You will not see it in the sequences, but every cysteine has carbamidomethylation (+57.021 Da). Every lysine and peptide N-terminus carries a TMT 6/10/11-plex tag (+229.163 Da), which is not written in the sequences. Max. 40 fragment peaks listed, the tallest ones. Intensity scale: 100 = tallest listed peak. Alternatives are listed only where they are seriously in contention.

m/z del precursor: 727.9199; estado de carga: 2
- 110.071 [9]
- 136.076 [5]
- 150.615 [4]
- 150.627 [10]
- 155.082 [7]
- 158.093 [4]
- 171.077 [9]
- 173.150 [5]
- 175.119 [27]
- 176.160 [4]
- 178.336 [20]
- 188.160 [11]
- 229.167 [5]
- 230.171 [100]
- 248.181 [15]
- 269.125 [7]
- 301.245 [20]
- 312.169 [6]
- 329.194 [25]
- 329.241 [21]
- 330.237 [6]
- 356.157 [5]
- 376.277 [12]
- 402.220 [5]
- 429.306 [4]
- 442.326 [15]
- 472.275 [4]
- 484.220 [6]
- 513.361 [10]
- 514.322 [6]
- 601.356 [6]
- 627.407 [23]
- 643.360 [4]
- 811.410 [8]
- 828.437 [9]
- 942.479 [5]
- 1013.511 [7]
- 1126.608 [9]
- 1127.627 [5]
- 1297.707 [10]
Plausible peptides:
* VLANPGNSQVAR - 0.90
Monoisotopic mass: 1453.8204 Da
Mass error: +3.3 ppm
Intensity explained: 58%
Backbone bonds with an ion: 5 of 11
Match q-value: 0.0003
Precursor neutral mass: 1453.825 Da
Peak assignments: cleaved tag 230.171 | y1 175.119 | b4 627.407 | b1 329.241 | a1 301.245 | b2 442.326 | b3 513.361 | y8 828.437 | y11 1126.608 | y8-NH3 811.410 | y10 1013.511 | int(NPG) 269.125 | int(PGNSQ) 484.220 | int(PGNS) 356.157 | y9 942.479 | y1-NH3 158.093

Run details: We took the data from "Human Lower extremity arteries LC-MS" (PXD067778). The material is from Homo sapiens. Conditions of this sample: material: lower extremity artery. The digest was prepared with trypsin. Data were collected with HCD fragmentation on TripleTOF 5600.